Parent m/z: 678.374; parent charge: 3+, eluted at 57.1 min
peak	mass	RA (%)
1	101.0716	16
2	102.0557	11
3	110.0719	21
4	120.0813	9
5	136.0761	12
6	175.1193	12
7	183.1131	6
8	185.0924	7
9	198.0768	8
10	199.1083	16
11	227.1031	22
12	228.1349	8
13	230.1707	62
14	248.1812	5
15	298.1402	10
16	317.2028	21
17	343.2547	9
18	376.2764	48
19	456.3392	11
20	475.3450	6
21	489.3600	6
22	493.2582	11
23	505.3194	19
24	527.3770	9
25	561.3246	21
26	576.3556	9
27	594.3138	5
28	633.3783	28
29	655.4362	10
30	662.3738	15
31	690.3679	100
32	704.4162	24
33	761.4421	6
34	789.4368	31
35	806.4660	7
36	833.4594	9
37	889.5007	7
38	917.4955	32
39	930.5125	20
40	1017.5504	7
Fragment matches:
immonium Q 101.0716
immonium E 102.0557
immonium F 120.0813
int. SP 185.0924
int. PE-CO 199.1083
int. PE 227.1031
int. VQ 228.1349
intact tag 230.1707
int. PEA 298.1402
b(1) 317.2028
y(1) 376.2764
y(2) 505.3194
b(3) 561.3246
y(3) 576.3556
y(4) 633.3783
a(4) 662.3738
b(4) 690.3679
y(5) 704.4162
a(5) 761.4421
b(5) 789.4368
y(6) 833.4594
a(6) 889.5007
b(6) 917.4955
y(7) 930.5125
y(8) 1017.5504
Top candidate: [TMT6plex]-SPFEVQVSPEAGAQ[Deamidated]K[TMT6plex] (0.99)
PTMs: a TMT 6/10/11-plex tag on the N-terminus, deamidation on Q14 and a TMT 6/10/11-plex tag on K15
Chemical formula: C85[13C]8H147N19[15N]2O29
Calculated monoisotopic mass: 2032.0883 Da
Intensity explained: 80%
Cleavages seen: 13 of 14
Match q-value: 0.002
Protein match: Filamin-C (Flnc, Q8VHX6)
Taxon: Mus musculus

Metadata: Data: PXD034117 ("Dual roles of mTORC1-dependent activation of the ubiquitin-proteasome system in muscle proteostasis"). Source organism: Mus musculus. Conditions of this sample: material: skeletal muscle. Digested with trypsin. For these measurements the instrument was Q Exactive HF.